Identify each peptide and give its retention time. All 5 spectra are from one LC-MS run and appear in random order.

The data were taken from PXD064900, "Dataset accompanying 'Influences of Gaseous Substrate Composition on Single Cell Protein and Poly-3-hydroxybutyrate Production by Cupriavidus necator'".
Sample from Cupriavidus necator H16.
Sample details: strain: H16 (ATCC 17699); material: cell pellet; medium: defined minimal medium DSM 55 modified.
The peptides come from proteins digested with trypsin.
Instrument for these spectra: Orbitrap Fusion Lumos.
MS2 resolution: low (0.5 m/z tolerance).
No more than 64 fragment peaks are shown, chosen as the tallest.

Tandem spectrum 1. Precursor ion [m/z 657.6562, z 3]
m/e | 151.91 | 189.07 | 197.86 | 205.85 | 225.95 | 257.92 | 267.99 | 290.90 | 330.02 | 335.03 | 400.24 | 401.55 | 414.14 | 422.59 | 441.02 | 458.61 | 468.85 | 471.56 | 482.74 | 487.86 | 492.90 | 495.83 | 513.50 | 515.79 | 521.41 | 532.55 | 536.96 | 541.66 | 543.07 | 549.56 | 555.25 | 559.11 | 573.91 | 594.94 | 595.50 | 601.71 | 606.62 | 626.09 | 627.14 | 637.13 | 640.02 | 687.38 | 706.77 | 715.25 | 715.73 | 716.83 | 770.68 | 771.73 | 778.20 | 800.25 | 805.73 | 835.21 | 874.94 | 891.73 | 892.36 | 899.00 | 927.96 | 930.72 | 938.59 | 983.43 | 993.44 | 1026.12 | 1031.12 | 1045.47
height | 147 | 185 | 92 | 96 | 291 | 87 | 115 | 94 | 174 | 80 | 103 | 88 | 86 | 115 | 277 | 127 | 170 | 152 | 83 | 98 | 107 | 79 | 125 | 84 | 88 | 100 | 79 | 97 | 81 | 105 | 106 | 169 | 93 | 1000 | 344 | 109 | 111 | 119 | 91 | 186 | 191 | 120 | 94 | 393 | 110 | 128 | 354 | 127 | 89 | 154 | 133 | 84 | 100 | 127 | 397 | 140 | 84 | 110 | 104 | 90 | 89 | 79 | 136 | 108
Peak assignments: 559.11 (y4), 687.38 (y5 +K), 800.25 (y6 +L), 515.79 (y8(2+) +DD), 715.25 (y12(2+)), 892.36 (y15(2+) +PQQ), 594.94 (y15(3+)), 189.07 (b2 +TS), 414.14 (b4 +PQ), 770.68 (b14(2+)), 899.00 (b16(2+) +QQ), 267.99 (b3-H2O)
Candidate sequences:
1. TSPQQSPSQDDLKQQQR (99%)
Recorded at 35.4 min

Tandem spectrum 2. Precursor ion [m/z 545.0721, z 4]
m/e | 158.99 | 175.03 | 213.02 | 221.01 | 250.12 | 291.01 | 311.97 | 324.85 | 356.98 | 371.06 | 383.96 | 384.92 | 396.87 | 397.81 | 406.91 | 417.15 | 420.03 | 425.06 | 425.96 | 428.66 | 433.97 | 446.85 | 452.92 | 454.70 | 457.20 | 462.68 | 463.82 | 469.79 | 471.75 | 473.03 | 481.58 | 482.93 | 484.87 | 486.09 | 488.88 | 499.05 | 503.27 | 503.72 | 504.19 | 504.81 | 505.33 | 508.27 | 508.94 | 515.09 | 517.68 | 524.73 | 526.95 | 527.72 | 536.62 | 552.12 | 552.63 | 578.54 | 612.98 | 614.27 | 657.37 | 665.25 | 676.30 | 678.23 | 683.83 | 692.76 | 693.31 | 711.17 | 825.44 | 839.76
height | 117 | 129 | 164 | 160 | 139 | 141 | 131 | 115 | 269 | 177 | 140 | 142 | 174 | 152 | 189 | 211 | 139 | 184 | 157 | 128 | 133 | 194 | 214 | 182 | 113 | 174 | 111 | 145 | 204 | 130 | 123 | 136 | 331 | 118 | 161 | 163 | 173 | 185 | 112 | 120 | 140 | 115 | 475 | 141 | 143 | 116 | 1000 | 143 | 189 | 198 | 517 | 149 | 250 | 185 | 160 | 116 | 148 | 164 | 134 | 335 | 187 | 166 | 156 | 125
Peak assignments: 175.03 (y1 +R), 614.27 (y5), 612.98 (y11(2+)), 484.87 (y13(3+) +VK), 825.44 (b7)
Candidate sequences:
1. KKQLDIVKPEDLGVDVKPR (90%)
Recorded at 96.7 min

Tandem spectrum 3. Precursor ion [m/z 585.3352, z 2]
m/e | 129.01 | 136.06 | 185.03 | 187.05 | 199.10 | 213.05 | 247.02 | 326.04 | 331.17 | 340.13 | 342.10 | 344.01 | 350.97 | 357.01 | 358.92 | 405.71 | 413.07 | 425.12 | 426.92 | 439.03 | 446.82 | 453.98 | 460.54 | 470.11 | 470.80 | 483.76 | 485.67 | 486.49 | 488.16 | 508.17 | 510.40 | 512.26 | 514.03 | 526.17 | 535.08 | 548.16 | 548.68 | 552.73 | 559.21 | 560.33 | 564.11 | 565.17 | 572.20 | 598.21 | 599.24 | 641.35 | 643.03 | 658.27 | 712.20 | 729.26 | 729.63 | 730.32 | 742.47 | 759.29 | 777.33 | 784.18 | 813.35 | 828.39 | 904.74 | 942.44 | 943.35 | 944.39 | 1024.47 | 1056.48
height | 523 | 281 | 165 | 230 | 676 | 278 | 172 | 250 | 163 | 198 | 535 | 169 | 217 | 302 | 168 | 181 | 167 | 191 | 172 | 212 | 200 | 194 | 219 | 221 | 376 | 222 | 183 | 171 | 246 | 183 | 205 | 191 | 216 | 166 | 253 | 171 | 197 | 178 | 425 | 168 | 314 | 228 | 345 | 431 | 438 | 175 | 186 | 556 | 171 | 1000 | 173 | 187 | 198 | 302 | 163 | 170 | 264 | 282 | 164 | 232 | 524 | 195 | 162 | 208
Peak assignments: 488.16 (y4), 559.21 (y5 +A), 658.27 (y6 +V), 729.26 (y7 +A), 828.39 (y8 +V), 943.35 (y9 +D), 1056.48 (y10 +I), 342.10 (b3 +LID), 512.26 (b5 +VA), 470.11 (y4-H2O), 199.10 (a2), 560.33 (y5 isotope), 944.39 (y9 isotope)
Candidate sequences:
1. LIDVAVAANQR (99%)
Recorded at 71.3 min

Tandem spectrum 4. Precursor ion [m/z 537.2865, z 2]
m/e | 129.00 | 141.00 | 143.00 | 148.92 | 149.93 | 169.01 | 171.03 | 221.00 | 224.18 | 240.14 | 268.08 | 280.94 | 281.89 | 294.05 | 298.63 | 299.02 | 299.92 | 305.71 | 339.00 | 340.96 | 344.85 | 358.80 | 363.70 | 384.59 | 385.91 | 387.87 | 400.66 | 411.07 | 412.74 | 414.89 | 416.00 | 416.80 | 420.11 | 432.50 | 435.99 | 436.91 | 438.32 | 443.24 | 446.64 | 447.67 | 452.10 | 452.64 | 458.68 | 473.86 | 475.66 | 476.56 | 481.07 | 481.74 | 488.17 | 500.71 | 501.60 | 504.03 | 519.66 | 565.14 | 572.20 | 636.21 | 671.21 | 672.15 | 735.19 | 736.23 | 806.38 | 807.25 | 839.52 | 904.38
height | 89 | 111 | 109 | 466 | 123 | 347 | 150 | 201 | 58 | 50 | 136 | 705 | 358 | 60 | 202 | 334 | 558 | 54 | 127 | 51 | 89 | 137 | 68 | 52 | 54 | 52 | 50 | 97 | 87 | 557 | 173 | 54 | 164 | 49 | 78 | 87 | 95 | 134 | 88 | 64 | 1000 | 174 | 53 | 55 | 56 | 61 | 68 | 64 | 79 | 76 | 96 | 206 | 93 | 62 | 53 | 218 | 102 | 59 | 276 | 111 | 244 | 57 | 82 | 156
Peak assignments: 294.05 (y2 +M[Oxidation]K), 435.99 (y4 +AA), 565.14 (y5 +E), 636.21 (y6 +A), 735.19 (y7 +V), 806.38 (y8 +A), 452.10 (y9(2+) +P), 171.03 (b2 +VA), 268.08 (b3 +P), 339.00 (b4 +A), 438.32 (b5 +V), 129.00 (y1-H2O), 420.11 (b5-H2O), 143.00 (a2), 240.14 (a3), 736.23 (y7 isotope), 807.25 (y8 isotope)
Candidate sequences:
1. VAPAVAEAAM[Oxidation]K (99%)
Recorded at 35.8 min

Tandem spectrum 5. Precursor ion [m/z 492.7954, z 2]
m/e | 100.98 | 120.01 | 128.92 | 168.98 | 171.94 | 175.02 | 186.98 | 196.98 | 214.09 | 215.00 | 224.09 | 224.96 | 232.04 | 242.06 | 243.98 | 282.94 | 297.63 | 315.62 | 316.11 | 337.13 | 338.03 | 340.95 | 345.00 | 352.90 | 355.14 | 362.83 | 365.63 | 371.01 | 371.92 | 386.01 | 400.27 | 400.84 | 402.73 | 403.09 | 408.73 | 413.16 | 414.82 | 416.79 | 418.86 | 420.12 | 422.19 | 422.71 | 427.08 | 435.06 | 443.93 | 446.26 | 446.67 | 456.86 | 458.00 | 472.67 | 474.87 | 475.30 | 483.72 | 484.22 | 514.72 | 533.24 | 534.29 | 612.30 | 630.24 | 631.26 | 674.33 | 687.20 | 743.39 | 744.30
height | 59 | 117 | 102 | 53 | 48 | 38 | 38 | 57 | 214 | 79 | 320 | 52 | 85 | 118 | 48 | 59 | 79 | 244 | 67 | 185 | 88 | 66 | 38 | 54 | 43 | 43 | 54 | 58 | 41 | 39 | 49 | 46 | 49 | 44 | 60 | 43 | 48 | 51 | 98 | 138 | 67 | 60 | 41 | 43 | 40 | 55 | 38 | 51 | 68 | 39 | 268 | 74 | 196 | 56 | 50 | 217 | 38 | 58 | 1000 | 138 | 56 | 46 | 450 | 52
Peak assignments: 175.02 (y1 +R), 232.04 (y2 +G), 446.26 (y4 +TI), 533.24 (y5 +S), 630.24 (y6 +P), 315.62 (y6(2+)), 743.39 (y7 +L), 242.06 (b2 +QL), 355.14 (b3 +L), 337.13 (b3-H2O), 100.98 (a1), 214.09 (a2 or y2-H2O), 224.09 (b2-H2O or y4(2+)), 483.72 (precursor-H2O(2+)), 534.29 (y5 isotope), 631.26 (y6 isotope), 744.30 (y7 isotope)
Candidate sequences:
1. QLLPSTIGR (99%)
Recorded at 75.7 min